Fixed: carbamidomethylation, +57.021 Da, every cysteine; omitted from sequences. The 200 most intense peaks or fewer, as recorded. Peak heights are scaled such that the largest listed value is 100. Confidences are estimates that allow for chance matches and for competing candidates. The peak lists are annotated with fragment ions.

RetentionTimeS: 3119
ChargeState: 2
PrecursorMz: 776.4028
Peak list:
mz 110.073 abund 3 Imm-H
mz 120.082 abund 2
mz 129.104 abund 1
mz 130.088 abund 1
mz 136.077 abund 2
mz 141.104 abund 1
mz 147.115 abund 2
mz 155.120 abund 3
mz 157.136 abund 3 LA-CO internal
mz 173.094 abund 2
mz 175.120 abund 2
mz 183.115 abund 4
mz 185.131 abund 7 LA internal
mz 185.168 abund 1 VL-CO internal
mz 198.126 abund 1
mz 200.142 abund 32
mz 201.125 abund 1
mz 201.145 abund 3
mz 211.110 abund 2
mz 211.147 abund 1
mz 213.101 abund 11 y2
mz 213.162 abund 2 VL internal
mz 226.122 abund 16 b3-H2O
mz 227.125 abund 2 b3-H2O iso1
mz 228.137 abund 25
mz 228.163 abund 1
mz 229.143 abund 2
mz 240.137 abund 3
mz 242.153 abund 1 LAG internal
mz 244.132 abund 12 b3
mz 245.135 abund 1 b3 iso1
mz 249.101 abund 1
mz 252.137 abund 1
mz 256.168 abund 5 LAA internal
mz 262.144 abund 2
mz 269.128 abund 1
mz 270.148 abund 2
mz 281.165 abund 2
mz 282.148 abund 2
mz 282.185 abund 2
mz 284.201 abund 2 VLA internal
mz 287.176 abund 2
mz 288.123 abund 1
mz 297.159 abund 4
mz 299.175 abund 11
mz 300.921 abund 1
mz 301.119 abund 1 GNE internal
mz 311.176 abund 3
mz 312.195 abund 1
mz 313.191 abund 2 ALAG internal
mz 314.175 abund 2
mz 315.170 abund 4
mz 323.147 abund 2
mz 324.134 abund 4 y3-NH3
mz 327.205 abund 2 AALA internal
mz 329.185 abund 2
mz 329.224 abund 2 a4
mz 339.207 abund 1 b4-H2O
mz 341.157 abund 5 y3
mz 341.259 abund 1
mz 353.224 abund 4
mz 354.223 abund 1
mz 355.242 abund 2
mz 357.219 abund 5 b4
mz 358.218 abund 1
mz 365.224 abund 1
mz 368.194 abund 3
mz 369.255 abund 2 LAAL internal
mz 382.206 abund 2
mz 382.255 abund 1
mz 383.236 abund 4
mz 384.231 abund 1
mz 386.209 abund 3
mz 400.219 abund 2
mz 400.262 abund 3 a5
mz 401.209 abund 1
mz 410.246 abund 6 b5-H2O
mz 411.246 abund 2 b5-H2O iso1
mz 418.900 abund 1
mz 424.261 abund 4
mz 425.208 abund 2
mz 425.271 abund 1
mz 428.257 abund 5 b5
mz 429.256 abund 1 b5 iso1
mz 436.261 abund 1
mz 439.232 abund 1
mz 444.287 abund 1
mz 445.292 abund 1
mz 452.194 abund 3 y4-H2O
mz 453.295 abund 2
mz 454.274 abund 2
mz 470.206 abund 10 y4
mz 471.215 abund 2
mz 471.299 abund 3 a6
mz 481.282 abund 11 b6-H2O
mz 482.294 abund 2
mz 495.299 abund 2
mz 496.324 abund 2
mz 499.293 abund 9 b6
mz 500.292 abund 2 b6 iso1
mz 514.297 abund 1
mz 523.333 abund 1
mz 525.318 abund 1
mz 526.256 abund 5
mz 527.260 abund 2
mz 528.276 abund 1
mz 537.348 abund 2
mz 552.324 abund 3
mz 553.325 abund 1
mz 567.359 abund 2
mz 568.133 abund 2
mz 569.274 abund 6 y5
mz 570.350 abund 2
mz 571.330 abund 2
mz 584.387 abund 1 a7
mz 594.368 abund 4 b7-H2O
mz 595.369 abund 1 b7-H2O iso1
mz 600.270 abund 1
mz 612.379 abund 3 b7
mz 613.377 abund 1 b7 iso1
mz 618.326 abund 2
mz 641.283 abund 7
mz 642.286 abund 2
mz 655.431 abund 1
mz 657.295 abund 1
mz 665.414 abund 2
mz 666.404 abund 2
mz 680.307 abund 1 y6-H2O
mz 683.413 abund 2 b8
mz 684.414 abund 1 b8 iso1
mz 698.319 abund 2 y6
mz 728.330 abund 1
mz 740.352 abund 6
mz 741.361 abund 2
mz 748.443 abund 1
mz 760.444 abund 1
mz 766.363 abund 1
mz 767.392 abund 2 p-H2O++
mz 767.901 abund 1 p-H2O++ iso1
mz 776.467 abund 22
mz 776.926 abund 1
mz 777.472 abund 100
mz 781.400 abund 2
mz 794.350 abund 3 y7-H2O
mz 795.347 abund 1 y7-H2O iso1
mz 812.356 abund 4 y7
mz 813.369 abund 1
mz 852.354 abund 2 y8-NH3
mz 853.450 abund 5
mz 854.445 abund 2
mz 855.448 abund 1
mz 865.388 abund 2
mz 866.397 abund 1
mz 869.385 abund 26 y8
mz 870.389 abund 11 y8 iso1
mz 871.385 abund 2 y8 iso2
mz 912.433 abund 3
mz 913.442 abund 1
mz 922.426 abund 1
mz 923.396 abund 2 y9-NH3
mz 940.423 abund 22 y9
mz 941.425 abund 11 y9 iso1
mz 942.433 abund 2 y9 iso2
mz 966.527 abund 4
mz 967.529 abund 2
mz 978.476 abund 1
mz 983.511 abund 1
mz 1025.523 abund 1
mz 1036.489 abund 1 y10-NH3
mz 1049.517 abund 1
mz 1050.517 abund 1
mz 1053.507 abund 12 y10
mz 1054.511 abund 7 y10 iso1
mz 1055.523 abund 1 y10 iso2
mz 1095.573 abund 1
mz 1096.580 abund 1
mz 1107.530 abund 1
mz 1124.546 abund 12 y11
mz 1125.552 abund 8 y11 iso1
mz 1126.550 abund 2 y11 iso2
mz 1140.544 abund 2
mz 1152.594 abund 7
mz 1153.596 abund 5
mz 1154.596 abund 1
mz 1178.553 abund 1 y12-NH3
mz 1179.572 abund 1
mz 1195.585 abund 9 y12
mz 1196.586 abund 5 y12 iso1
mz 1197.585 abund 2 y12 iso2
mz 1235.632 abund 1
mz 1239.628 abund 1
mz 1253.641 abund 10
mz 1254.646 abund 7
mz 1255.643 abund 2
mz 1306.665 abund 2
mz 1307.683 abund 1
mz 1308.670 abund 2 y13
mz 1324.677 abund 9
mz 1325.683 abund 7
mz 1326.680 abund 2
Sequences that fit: {"GSVLAALAGNEVEQHG": "secure"}
Modified residues: none
Precursor error: +14.3 ppm
Matched intensity: 40%
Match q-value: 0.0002
Species: Carnobacterium maltaromaticum
Neutral mass: 1550.791 Da
Likely also present: NLATGELLVDTYDK, 2+, precursor 776.41. Ions: y1 147.115, b2 228.137, y2 262.144, b3 299.175, y3 425.208, y4 526.256, y5 641.283, y6 740.352, y8 966.527, y9 1095.573, y10 1152.594, y11 1253.641, y12 1324.677

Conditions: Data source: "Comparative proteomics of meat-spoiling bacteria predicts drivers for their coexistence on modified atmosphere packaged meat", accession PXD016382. Sample conditions: material: bacterial cells; medium: meat simulation medium; time: exponential growth phase. Digested with trypsin. The instrument was Q Exactive HF-X, and the fragmentation method was HCD.